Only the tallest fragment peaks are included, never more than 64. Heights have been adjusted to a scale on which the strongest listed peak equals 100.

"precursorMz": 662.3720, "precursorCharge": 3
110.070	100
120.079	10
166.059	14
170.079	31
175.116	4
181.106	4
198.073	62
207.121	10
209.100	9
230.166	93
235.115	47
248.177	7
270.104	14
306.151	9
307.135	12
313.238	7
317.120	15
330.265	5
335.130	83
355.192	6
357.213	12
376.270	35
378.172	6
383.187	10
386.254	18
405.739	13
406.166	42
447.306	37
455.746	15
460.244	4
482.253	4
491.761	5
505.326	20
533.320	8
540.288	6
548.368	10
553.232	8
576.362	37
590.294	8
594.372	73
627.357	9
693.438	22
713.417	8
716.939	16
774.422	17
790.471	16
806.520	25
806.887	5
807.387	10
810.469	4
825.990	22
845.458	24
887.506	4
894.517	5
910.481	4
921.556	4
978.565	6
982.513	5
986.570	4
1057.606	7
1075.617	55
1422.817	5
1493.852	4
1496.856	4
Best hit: (tmt)-PHAFK(succ)PGDLVFAK(tmt)
Probability: 0.90
Other possibilities: nothing close
Modified residues: a TMT 6/10/11-plex tag on the N-terminus, succinylation on K5 and a TMT 6/10/11-plex tag on K13
Molecular formula: C89[13C]8H147N19[15N]2O23
Matched intensity: 46%
Bond coverage: 7 of 12
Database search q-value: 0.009
From protein: Hepatoma-derived growth factor-related protein 2 (Hdgfl2, Q3UMU9)
Residues: 2-14
Organism: Mus musculus
Measured neutral mass: 1984.094 Da
Order taken from the database: P1-K5, G7-D8
Fragment ions:
y1: 376.27
y2: 447.31
y3: 594.37
y4: 693.44
y5: 806.52
y7: 978.57
y8: 1075.62
b5: 910.48
b5 2+: 455.75
b8 2+: 590.29
y3-H2O: 576.36
y8-H2O: 1057.61
int. PGD: 270.10
int. K(succ)PG: 383.19
int. PGDLV: 482.25
immonium H: 110.07
immonium F: 120.08
intact tag: 230.17

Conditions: This one is from Mus musculus. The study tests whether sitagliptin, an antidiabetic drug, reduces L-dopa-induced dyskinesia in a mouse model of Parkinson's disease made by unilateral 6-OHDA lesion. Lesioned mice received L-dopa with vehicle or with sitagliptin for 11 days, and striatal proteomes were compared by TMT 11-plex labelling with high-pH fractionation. Recorded for this sample: run type: fraction series; material: striatum; mixed conditions: vehicle + L-dopa and sitagliptin + L-dopa; fraction: fraction 07. The protease here was trypsin. The mass spectrometer used was Orbitrap Exploris 240, with HCD as the fragmentation method.